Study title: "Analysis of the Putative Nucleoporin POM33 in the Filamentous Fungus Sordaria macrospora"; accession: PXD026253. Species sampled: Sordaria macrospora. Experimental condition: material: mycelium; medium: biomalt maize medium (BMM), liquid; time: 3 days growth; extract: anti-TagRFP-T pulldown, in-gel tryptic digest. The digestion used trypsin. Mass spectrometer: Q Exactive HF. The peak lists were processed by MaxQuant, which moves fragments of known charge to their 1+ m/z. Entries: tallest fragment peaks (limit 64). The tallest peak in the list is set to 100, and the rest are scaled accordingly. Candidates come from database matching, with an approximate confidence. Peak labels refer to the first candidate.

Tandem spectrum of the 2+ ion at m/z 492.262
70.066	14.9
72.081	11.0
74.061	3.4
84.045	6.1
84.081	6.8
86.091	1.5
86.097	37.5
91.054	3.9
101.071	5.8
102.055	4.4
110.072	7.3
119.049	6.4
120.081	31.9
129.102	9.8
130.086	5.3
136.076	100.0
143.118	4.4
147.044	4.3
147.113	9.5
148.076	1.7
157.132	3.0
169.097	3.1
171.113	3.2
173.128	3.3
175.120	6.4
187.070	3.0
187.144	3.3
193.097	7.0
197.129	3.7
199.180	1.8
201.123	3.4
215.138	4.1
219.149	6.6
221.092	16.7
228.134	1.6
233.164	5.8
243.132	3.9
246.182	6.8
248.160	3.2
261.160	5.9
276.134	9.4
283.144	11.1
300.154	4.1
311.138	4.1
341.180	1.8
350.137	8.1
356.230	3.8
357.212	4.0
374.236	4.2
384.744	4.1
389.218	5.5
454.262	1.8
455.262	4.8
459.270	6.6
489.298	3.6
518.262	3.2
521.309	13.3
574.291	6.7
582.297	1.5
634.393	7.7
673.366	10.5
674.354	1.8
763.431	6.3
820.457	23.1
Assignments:
y1 147.113
y2 246.182
y3 374.236
y4 521.309
y4++ 261.160
y5 634.393
y6 763.431
y7 820.457
b2 221.092
b3 350.137
y1-H2O 129.102
y1-NH3 130.086
y3-H2O 356.230
y3-NH3 357.212
a2 193.097
int(GE) 187.070
int(EI-CO) 215.138
int(QV) 228.134
int(EI) 243.132
int(FQ) 276.134
int(GEI) 300.154
int(IFQ) 389.218
int(EIFQ) 518.262
imm(V) 72.081
imm(E-H2O) 84.045
imm(K-NH3) 84.081
imm(L/I) 86.097
imm(Q) 101.071
imm(E) 102.055
imm(F) 120.081
imm(Y) 136.076
What it could be: {"YGEIFQVK": 0.99}
Mods: none; Chemical formula: C47H70N10O13; Theoretical neutral mass: 982.5124 Da; Bonds covered: 7 of 7; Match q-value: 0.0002; Protein: Cytochrome P450 (SMACR_07680, A0A8S8ZZI7); Residues the ladder does not order: none